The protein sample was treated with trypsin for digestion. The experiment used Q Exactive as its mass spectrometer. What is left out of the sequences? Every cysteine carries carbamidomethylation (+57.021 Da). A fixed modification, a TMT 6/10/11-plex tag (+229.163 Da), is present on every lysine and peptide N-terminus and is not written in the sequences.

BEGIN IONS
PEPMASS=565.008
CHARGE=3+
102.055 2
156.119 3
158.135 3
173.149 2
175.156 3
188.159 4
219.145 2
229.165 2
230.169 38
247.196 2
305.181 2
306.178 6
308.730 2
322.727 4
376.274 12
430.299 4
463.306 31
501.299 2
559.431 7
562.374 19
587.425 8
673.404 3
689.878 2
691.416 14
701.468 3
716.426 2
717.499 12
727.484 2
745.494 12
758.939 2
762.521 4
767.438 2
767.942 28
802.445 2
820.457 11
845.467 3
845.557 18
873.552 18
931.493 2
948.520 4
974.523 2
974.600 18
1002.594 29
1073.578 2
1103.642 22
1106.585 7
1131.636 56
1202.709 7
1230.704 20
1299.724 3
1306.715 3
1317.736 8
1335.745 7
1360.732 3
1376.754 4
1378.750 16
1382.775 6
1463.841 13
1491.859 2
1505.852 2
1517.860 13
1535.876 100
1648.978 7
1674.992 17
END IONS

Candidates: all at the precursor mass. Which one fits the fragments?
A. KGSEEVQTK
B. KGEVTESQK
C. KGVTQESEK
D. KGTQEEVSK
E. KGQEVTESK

D; KGTQEEVSK.

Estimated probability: 99%
Fragment annotation: immonium E at 102.055, whole tag at 230.169, b2^2+ at 322.727, y1 at 376.274, y2 at 463.306, a1 at 559.431, y3 at 562.374, b1 at 587.425, y4-H2O at 673.404, y4 at 691.416, a3 at 717.499, b3-H2O at 727.484, b3 at 745.494, y5-H2O at 802.445, y5 at 820.457, a4 at 845.557, b4 at 873.552, y6-NH3 at 931.493, y6 at 948.520, a5 at 974.600, b5 at 1002.594, a6 at 1103.642, y8 at 1106.585, b6 at 1131.636, a7 at 1202.709, b7 at 1230.704, b8-H2O at 1299.724, b8 at 1317.736